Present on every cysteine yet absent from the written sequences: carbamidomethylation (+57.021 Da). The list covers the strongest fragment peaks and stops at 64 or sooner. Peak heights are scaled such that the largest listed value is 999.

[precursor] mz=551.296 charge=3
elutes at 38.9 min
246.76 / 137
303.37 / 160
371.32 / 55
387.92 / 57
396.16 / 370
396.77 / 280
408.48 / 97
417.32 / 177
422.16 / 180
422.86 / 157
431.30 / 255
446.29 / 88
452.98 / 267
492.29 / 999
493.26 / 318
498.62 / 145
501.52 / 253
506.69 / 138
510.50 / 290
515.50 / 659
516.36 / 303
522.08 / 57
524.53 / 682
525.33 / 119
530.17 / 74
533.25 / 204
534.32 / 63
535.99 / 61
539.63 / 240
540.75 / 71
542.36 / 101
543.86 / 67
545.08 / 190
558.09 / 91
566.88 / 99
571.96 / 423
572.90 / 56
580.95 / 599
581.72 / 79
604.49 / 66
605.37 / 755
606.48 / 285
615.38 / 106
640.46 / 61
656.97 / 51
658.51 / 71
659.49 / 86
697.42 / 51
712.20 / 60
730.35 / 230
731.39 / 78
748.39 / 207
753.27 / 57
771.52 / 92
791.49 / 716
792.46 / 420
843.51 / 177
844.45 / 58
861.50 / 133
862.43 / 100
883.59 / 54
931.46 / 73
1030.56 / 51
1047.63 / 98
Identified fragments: 492.29: y4, 246.76: y4^2, 605.37: y5 +L, 303.37: y5^2, 791.49: y6 +W, 396.16: y6^2, 452.98: y7^2 +L, 510.50: y8^2 +D, 566.88: y9^2 +L, 640.46: y10^2 +F, 748.39: b6, 861.50: b7 +L, 431.30: b7^2, 1047.63: b8 +W, 524.53: b8^2, 580.95: b9^2 +L, 501.52: y8-H2O^2, 615.38: b5-H2O, 730.35: b6-H2O, 843.51: b7-H2O, 1030.56: b8-NH3, 515.50: b8-H2O^2, 571.96: b9-H2O^2, 493.26: y4+i, 606.48: y5+i, 792.46: y6+i
Best candidate: EKDFLDLWLPTFK (99%)
Modified residues: none; Calculated monoisotopic mass: 1650.8657 Da; Intensity explained: 68%; Bond coverage: 7 of 12; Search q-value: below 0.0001; Measured neutral mass: 1650.866 Da; Residues whose order the peaks leave open: E1-D3, P10-K13

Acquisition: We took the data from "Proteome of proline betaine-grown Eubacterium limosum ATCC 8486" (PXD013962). Sampled organism(s): Eubacterium limosum. Recorded for this sample: strain: ATCC 8486; material: cells; medium: defined medium with 50 mM proline betaine; treatment: growth substrate proline betaine. Peptides were generated by digestion with trypsin. Data acquired on Orbitrap Fusion. Expect fragment mass errors of up to 0.5 m/z.